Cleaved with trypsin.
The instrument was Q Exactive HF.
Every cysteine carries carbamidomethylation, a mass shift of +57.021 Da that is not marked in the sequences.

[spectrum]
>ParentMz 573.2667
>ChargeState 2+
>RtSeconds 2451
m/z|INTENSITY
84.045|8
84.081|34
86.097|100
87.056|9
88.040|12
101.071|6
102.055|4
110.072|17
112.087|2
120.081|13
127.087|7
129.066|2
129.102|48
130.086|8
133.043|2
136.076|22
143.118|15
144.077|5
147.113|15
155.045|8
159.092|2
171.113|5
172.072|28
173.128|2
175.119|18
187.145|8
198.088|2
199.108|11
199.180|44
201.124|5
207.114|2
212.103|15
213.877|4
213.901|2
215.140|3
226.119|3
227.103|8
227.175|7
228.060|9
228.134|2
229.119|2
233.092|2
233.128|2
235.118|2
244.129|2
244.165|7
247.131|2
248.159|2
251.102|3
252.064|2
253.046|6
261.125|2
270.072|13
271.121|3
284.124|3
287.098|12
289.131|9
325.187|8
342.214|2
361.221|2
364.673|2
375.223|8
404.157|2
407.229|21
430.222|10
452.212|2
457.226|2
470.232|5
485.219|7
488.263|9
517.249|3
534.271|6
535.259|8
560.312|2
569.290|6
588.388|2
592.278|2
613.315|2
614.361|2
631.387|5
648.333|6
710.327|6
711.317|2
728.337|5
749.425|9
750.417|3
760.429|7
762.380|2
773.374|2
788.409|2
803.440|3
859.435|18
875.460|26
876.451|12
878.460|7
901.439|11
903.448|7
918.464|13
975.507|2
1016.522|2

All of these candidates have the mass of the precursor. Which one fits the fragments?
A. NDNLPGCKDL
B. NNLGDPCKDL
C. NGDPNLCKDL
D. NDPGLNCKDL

Candidate C, NGDPNLCKDL. How many b and y ions does each candidate match? 4 for A, 3 for B, 9 for C and 4 for D.

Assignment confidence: 0.99
Ions assigned:
| m/z | ion |
|---|---|
| 84.081 | immonium K-17 |
| 86.097 | immonium L/I |
| 87.056 | a1 |
| 88.040 | immonium D |
| 133.043 | immonium C(cam) |
| 144.077 | a2 |
| 155.045 | b2-17 |
| 172.072 | b2 |
| 229.119 | y2-18 |
| 247.131 | y2 |
| 270.072 | b3-17 |
| 287.098 | b3 |
| 325.187 | PNL internal |
| 375.223 | y3 |
| 404.157 | CKD internal |
| 430.222 | y7^2 |
| 485.219 | PNLC internal |
| 517.249 | y4-18 |
| 535.259 | y4 |
| 613.315 | PNLCK internal |
| 648.333 | y5 |
| 728.337 | PNLCKD internal |
| 762.380 | y6 |
| 859.435 | y7 |